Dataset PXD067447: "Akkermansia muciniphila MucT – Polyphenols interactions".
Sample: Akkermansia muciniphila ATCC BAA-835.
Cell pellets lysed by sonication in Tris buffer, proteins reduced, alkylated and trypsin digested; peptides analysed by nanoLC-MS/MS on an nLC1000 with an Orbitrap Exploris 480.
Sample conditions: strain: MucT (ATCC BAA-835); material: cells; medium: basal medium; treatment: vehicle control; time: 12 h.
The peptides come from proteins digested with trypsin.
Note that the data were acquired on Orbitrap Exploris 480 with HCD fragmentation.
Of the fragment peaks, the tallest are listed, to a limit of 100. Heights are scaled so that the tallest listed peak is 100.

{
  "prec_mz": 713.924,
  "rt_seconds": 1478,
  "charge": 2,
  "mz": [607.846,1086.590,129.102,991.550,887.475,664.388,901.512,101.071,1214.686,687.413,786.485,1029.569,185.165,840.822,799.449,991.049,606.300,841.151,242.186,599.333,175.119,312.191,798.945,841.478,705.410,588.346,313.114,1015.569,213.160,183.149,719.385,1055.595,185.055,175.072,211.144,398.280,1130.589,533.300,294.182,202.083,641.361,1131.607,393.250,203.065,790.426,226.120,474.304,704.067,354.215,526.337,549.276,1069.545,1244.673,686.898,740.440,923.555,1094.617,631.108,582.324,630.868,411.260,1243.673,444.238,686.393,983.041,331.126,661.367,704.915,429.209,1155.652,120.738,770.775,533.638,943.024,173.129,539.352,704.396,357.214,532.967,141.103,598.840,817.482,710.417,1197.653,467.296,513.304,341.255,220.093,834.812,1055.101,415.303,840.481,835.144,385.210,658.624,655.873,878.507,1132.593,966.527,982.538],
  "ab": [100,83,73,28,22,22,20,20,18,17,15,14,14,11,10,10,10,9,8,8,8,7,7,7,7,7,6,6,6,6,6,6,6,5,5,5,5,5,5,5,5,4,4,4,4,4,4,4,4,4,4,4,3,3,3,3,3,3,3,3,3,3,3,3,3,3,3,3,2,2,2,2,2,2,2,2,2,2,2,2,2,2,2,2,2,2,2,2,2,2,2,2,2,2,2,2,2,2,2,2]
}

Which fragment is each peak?
y1	175.119
y4	474.304
y5	588.346
y6	687.413
y7	786.485
y8	901.512
y9	1029.569
y10	1086.590
y11	1214.686
y11++	607.846
y12++	664.388
b2	213.160
b3	341.255
b4	398.280
b5	526.337
b6	641.361
y11-NH3	1197.653
y11-H2O++	598.840
y11-NH3++	599.333
y12-NH3++	655.873
a2	185.165
precursor-H2O++	704.915
precursor-NH3++	705.410
internal NS	202.083
internal LK	242.186
internal KGQD	429.209
immonium Q	101.071

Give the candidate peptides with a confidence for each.
VLKGQDVVNSIVR
Probability correct: 99%
Likely interfering peptide: DSQPLTVKPSSLPQKLDKPALGPNYR, 4+, precursor 713.14. Ions: b2 203.065, b3 331.126, y4 549.276, y5 606.300, y6 719.385, y7 790.426, y8 887.475, b9 966.527, y9 1015.569, y10 1130.589, y11 1243.673